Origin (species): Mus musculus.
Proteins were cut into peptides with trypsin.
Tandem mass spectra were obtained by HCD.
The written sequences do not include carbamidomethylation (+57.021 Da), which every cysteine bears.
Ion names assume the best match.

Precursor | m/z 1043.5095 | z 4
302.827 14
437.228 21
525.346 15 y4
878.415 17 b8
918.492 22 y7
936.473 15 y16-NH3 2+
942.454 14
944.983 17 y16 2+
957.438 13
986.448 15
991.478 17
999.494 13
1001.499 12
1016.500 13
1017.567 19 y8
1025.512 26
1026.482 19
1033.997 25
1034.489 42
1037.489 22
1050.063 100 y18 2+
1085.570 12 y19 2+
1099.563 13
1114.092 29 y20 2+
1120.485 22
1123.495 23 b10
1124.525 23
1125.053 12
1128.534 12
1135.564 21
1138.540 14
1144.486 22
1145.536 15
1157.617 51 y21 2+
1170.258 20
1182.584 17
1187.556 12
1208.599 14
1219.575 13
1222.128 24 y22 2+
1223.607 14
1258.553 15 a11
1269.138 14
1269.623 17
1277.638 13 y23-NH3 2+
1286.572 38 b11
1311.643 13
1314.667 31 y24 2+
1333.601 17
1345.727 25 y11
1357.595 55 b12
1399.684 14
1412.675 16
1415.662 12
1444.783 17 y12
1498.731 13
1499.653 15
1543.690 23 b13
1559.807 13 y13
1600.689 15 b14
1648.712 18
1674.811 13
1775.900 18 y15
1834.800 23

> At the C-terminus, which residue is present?
Lysine (K).

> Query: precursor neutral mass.
With 1.00728 as the proton mass, (m/z − 1.00728) × 4 = 4170.009 Da.

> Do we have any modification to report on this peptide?
The answer is no.

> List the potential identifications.
VNPSQTHNNMYAWGQESGAPILTDDVSLQVFMDHLKK
Conf.: very high
Also possible: none in contention

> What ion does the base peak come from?
At m/z 1050.063: y18 2+, corresponding to the last 18 residues (PILTDDVSLQVFMDHLKK), charge 2+.

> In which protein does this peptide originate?
Protein transport protein Sec23A (Sec23a, Q01405), residues 722 to 758.

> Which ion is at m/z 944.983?
The annotation at m/z 944.983 is y16 2+, which stands for the last 16 residues (LTDDVSLQVFMDHLKK), charge 2+.